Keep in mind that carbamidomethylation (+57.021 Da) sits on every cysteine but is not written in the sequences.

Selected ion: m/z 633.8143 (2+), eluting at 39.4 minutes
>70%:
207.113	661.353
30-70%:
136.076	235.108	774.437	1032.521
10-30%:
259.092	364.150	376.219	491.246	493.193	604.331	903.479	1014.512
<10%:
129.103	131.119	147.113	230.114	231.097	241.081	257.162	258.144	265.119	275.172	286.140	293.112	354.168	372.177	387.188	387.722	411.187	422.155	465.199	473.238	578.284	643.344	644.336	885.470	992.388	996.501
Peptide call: AYEEIGLDTQK
Confidence in the match: 0.99
Alternatives: none found
Modifications: none
Precursor mass error: +0.1 ppm
Matched intensity: 97%
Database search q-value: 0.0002
From protein: chitinase (AO090020000207, Q2U4T9)
Position in protein: 230-240
Precursor neutral mass: 1265.614 Da
Order taken from the database: A1-Y2
Annotated peaks:
207.113 a2
661.353 y6
136.076 imm Y
235.108 b2
1032.521 y9
774.437 y7
903.479 y8
259.092 internal EE
491.246 y4
376.219 y3
364.150 b3
493.193 b4
1014.512 y9-H2O
604.331 y5
885.470 y8-H2O
293.112 internal YE
422.155 internal YEE
265.119 internal YE-CO
275.172 y2
241.081 internal EE-H2O
147.113 y1
258.144 y2-NH3
129.103 y1-H2O
231.097 internal EE-CO
354.168 internal EEI-H2O
387.188 internal GLDT
465.199 a4
372.177 internal EEI
230.114 internal TQ
643.344 y6-H2O
257.162 y2-H2O
387.722 y7++
473.238 y4-H2O
286.140 internal GLD

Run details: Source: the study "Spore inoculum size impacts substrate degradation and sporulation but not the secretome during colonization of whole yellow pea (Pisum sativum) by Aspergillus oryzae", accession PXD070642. Species listed for the study: Lathyrus oleraceus and Aspergillus oryzae RIB40. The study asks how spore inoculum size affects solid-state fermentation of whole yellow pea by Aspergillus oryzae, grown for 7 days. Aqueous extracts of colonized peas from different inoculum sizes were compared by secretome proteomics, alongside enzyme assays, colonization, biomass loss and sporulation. Sample conditions: material: aqueous extract of colonized pea; time: 7 days; medium: whole yellow pea (solid-state fermentation). enzyme=trypsin. Instrument used: Orbitrap Exploris 480.